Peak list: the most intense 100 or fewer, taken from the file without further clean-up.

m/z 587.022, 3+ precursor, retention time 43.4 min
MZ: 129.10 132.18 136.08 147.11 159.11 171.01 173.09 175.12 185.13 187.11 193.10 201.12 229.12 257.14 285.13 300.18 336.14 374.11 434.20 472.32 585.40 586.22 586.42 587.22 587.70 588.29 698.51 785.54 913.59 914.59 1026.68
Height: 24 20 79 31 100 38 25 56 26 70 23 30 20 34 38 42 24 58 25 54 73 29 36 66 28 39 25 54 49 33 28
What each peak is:
- y1 +R, 175.12
- y4 +AII, 472.32
- y5 +L, 585.40
- y7 +SI, 785.54
- y8 +Q, 913.59
- y9 +L, 1026.68
- b2 +SV, 187.11
- a2, 159.11
- int LA, 185.13
- int SI, 201.12
- imm Y, 136.08
- y8 isotope, 914.59
Potential peptides:
- SVIYGNVLQSILAIIR (prob. 90%)
Molecular formula: C81H139N21O22; Monoisotopic mass: 1758.0404 Da; Share of listed intensity explained: 51%; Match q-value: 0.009; Protein match: Guanine nucleotide-binding protein G(t) subunit alpha-2 (Gnat2, P50149); Location: 71-86

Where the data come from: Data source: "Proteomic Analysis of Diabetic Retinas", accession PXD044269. Sample source (organism): Mus musculus. The study asks how diabetes changes the retinal proteome and O-glycoproteome in mice. Retinas from streptozotocin-induced diabetic and vehicle-treated control mice were taken 12 weeks after injection and analysed by global GeLC-MS/MS proteomics, with a separate O-glycan enriched workflow. Experimental condition: strain: C57BL/6J; material: retina; extract: global proteome (no glycan enrichment). Proteins were subjected to digestion with trypsin. The instrument in this experiment was LTQ Orbitrap Velos; ions were fragmented by HCD.